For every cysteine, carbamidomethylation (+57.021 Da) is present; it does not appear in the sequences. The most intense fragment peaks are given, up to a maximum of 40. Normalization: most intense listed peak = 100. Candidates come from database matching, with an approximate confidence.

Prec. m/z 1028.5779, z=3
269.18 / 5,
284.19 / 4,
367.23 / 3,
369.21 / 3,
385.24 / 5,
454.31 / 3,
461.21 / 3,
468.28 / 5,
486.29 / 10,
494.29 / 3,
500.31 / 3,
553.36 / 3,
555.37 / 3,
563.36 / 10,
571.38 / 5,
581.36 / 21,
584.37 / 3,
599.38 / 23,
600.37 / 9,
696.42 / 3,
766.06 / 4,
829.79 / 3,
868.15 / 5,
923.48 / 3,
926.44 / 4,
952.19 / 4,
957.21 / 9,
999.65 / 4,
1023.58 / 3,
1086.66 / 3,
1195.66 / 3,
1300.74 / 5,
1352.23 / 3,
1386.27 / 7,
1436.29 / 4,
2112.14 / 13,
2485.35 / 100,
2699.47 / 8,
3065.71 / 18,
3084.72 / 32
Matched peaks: y4 (494.29) | y8 (923.48) | y20 (2112.14) | y23 +PLY (2485.35) | y25 +TL (2699.47) | b4 (385.24) | b5 +T (486.29) | b6 +L (599.38) | b4-18 (367.23) | b5-18 (468.28) | b6-18 (581.36) | a6 (571.38)
Candidate: TLVATLPLYLNALTGNGVHLVTVNDYLAK [90%]
Theoretical neutral mass: 3082.7067 Da | Matched intensity: 56% | Bond coverage: 6 of 28 | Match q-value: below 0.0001 | Protein match: Protein translocase subunit SecA (secA, A0A1M5JL05) | Measured neutral mass: 3082.712 Da | Order not fixed by the main ion series: T1-A4, P7-Y9, L10-V21, T22-D25, Y26-K29

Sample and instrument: Species sampled: Flavobacterium johnsoniae. Sample details: medium: CYE medium. Protease used: trypsin. MS instrument: timsTOF Pro.